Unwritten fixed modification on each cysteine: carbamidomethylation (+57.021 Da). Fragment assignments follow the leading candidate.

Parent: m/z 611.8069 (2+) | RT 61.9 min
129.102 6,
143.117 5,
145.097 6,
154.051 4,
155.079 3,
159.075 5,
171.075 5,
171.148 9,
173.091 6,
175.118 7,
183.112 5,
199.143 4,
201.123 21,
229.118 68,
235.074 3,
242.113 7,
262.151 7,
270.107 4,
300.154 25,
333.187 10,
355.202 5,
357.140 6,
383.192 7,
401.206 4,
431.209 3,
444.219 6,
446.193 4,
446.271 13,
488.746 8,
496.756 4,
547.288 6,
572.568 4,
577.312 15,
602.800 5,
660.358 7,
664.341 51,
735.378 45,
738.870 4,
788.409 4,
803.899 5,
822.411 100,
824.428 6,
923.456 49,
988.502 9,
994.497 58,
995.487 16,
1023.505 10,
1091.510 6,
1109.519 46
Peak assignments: 175.118 y_1 | 262.151 y_2 | 333.187 y_3 | 446.271 y_4 | 577.312 y_5 | 664.341 y_6 | 735.378 y_7 | 822.411 y_8 | 923.456 y_9 | 994.497 y_10 | 1109.519 y_11 | 229.118 b_2 | 300.154 b_3 | 401.206 b_4 | 488.746 y_10-18^2 | 1091.510 y_11-18 | 383.192 b_4-18 | 201.123 a_2 | 602.800 precursor-18^2 | 145.097 int. AT-28 | 159.075 int. SA | 173.091 int. AT
Top hit: IDATSASMLASR
Confidence: 99%
Modified residues: none
Chemical formula: C49H87N15O19S
Precursor error: -2.5 ppm
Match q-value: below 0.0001
Residues the ladder does not order: none

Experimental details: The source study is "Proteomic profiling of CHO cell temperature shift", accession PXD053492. Species of origin: Cricetulus griseus. Recorded for this sample: strain: CHO-K1 (monoclonal antibody producing); material: cells; medium: SFM-II; treatment: temperature shift to 31 °C. enzyme=trypsin. The peptide ions were fragmented by HCD; the mass spectrometer was Orbitrap Eclipse.